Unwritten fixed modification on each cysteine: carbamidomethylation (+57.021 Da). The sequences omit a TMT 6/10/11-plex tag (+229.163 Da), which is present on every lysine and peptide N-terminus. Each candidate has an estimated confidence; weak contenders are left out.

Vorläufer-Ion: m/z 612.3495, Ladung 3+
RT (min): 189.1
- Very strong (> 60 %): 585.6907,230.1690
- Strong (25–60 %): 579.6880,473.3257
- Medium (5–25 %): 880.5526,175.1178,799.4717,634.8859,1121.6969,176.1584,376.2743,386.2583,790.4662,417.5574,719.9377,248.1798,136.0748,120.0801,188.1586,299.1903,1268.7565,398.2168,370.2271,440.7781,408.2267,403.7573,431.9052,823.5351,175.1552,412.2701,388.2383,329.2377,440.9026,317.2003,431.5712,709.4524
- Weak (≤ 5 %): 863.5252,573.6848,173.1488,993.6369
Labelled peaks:
mz,ion
120.08,imm. F
230.17,whole tag
370.23,b2-H3PO4
376.27,y1
403.76,y5-NH3^2+
412.27,y5^2+
440.78,y6^2+
473.33,y2
579.69,parent-H3PO4^3+
634.89,y10^2+
709.45,y4-NH3
719.94,y12^2+
823.54,y5
863.53,y6-NH3
880.55,y6
993.64,y7
1121.70,y9
1268.76,y10
Suggested sequence: S(ph)AVFGAIGPPRPK
Match confidence: 0.99
Other contenders: nothing close
Molecular formula: C76[13C]8H138N19[15N]2O22P
Precursor error: -0.3 ppm
Intensity explained: 49%
Cleavages seen: 8 of 12
Protein: Cilia- and flagella-associated protein 43 (CHLRE_08g374700v5, A0A2K3DHL8)
Protein positions: 1118-1130
Species: Chlamydomonas reinhardtii
Observed mass: 1834.027 Da
Order taken from the database: A2-V3, G5-A6, P9-R11

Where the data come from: Species of origin: Chlamydomonas reinhardtii. Recorded for this sample: method: TMT 6-plex, Q Exactive Plus. The peptides come from proteins digested with trypsin. Fragmentation used: HCD.